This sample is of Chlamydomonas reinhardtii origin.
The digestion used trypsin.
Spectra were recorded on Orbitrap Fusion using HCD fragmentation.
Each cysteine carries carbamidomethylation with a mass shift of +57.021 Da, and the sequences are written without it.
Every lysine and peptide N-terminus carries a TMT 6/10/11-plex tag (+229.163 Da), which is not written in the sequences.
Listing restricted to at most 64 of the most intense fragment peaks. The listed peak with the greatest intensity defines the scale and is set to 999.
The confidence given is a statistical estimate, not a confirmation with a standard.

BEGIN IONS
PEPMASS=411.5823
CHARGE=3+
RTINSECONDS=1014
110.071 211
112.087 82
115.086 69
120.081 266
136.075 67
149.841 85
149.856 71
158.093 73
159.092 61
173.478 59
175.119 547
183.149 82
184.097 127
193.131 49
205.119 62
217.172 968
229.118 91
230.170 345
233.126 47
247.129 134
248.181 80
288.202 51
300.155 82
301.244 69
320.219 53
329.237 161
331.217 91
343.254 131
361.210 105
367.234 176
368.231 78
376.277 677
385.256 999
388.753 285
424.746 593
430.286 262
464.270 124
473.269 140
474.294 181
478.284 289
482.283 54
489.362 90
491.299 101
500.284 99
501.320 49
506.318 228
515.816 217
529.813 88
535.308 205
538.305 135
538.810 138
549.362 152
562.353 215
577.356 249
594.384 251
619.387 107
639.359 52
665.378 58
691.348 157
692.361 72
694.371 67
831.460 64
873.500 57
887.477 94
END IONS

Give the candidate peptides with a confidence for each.
VTFRDPIR
P(correct): 99%

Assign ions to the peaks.
m/z 175.119: y1
m/z 288.202: y2
m/z 385.256: y3
m/z 193.131: y3++
m/z 500.284: y4
m/z 329.237: b1
m/z 430.286: b2
m/z 577.356: b3
m/z 367.234: b4++
m/z 424.746: b5++
m/z 473.269: b6++
m/z 529.813: b7++
m/z 158.093: y1-NH3
m/z 368.231: y3-NH3
m/z 639.359: y5-NH3
m/z 887.477: y7-NH3
m/z 831.460: b5-NH3
m/z 464.270: b6-H2O++
m/z 301.244: a1
m/z 549.362: a3
m/z 112.087: immonium R-NH3
m/z 120.081: immonium F
m/z 230.170: intact tag

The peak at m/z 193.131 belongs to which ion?
m/z 193.131 is identified as y3++, representing the last 3 residues (PIR), charge 2+.

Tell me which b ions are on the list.
b1, b2, b3, b4, b5, b6 and b7.

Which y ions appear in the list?
y1, y2, y3 and y4.

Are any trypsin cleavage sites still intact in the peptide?
The sequence shows 1: after R4.